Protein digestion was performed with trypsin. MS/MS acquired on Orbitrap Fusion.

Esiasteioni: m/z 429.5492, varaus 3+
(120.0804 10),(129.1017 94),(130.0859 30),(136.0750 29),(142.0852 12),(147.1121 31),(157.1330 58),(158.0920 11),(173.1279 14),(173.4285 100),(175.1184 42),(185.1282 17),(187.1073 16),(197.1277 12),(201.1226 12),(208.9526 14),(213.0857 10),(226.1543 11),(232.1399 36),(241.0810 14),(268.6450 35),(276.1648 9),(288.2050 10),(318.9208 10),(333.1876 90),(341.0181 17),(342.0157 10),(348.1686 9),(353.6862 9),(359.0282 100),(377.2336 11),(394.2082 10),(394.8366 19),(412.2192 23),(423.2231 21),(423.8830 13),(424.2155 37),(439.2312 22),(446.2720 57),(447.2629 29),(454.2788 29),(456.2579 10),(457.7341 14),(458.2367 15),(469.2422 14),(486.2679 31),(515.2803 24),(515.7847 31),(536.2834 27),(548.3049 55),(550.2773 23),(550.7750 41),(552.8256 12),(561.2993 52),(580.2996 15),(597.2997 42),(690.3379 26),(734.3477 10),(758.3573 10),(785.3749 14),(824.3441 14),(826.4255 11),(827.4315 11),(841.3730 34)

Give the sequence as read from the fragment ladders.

The precursor ion (m/z 429.5492, charge 3+) has a neutral mass of 1285.626 Da.

Here is the y series, read from the C-terminus and starting from water plus a proton (19.018):
y1 175.1184: +156.1006 = R
y2 232.1399: +57.0215 = G
y3 333.1876: +101.0477 = T
y4 446.2720: +113.0844 = L/I
y5 561.2993: +115.0273 = D
y6 690.3379: +129.0386 = E
MH+ - last y ion: 596.30 = a stretch that the mass alone does not identify

b series from the N-terminal end, starting value H+ (1.007):
b2 226.1543: +225.1470 = possibly K + P
b 412.2192: +186.0649 = possibly W, or A + D, or E + G
b 469.2422: +57.0230 = G
b 597.2997: +128.0575 = Q
b 841.3730: +244.0733 = possibly D + E, or M(+15.99) + P

Together the steps give {225.1470}{186.0649}GQEDLTGR, with each open stretch written as its mass. Each L may be isoleucine.

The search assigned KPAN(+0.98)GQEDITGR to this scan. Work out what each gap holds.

KP accounts for the 225.1470 gap (calc. 225.148).
AN(+0.98) accounts for the 186.0649 gap (calc. 186.064).
Its calculated mass is 1285.626 Da, and the precursor gives 1285.626.

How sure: secure
Fragment matches:
mz,ion
158.0920,y1-NH3+
175.1184,y1+
226.1543,b2+
232.1399,y2+
333.1876,y3+
394.2082,b4-H2O+
412.2192,b4+
446.2720,y4+
469.2422,b5+
561.2993,y5+
597.2997,b6+
690.3379,y6+
824.3441,b8-NH3+
841.3730,b8+